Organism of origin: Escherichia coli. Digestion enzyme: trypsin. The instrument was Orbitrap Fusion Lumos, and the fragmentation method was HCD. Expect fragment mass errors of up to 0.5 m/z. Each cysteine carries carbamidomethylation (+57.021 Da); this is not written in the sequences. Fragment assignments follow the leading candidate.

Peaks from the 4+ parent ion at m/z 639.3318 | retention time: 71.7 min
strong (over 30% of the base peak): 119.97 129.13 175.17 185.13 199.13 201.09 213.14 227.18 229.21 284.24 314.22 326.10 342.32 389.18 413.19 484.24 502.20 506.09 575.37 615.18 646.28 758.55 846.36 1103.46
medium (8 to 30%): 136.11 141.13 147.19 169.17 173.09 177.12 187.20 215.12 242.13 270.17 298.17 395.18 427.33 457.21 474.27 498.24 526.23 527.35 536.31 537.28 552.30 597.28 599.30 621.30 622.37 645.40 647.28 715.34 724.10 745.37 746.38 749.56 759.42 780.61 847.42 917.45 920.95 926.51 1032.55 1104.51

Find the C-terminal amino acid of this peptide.
Lysine, symbol K.

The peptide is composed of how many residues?
Residues: 24.

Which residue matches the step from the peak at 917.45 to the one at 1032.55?
It works out to 115.10, which fits aspartate (D) (residue mass 115.03).

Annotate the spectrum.
- y1-H2O, 129.13
- y1 or a2, 147.19
- b2, 175.17
- y2, 284.24
- b4, 389.18
- y3-NH3, 457.21
- y3, 474.27
- b5-H2O, 484.24
- b5, 502.20
- y14+++, 506.09
- y10++, 552.30
- y4, 575.37
- b6-H2O, 597.28
- b6, 615.18
- y12++, 645.40
- y5, 646.28
- y5 isotope, 647.28
- y6, 745.37
- y14++, 758.55
- y7, 846.36
- y7 isotope, 847.42
- y8, 917.45
- y17++, 920.95
- b9, 926.51
- y9, 1032.55
- y10, 1103.46
- y10 isotope, 1104.51

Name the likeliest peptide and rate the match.
SSVDILVPDLPESVADATVATW(+3.99)HK [high, 90%]

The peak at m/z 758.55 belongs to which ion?
Peak m/z 758.55 -> y14++: the last 14 residues (PESVADATVATWHK), charge 2+.

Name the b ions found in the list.
b2, b4, b5, b6 and b9.

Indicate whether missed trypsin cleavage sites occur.
No missed cleavages.

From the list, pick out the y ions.
y2, y3, y4, y5, y6, y7, y8, y9, y10, y12, y14 and y17.